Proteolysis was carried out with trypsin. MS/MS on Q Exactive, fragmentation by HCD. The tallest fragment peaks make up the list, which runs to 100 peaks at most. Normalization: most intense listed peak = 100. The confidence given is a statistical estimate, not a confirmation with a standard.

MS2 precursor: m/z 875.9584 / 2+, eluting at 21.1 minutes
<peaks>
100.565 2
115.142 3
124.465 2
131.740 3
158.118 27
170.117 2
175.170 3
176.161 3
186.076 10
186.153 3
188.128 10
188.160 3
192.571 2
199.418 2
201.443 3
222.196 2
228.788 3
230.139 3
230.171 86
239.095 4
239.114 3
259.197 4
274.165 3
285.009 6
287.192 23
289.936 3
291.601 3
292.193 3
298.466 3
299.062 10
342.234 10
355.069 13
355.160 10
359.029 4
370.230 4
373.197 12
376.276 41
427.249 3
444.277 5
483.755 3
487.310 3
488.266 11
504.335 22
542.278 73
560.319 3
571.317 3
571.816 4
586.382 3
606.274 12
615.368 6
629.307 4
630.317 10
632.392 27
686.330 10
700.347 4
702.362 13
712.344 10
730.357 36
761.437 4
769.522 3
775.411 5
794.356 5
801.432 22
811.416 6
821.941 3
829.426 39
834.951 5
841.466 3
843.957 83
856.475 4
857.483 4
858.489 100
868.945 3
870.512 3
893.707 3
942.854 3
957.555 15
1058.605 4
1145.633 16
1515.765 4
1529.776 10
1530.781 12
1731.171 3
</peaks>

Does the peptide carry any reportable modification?
Yes. Present: a TMT 6/10/11-plex tag on the N-terminus, oxidation on M2 and a TMT 6/10/11-plex tag on K12.

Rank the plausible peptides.
(+229.16)-GM(+15.99)GDSTVPEQQK(+229.16) (0.99)

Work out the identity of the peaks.
whole tag (230.17); a1 (259.20); b1 (287.19); internal PEQ (355.16); b2-CH4SO (370.23); y1 (376.28); b3-CH4SO (427.25); y2-NH3 (487.31); y2 (504.34); b4-CH4SO (542.28); b4 (606.27); y3-NH3 (615.37); b5-CH4SO (629.31); y3 (632.39); b6-CH4SO (730.36); y4 (761.44); b6 (794.36); b7-CH4SO (829.43); y5-NH3 (841.47); p-CH4SO 2+ (843.96); y5 (858.49); y6 (957.56); y7 (1058.61); y8 (1145.63)

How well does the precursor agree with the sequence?
Error +2.8 ppm vs. calculated m/z 875.9559.

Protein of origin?
Carnitine O-acetyltransferase (Crat, P47934), residues 481 to 492.

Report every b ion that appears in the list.
b1, b4 and b6.

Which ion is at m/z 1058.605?
The peak at m/z 1058.605 belongs to y7, i.e. the last 7 residues (TVPEQQK), charge 1+.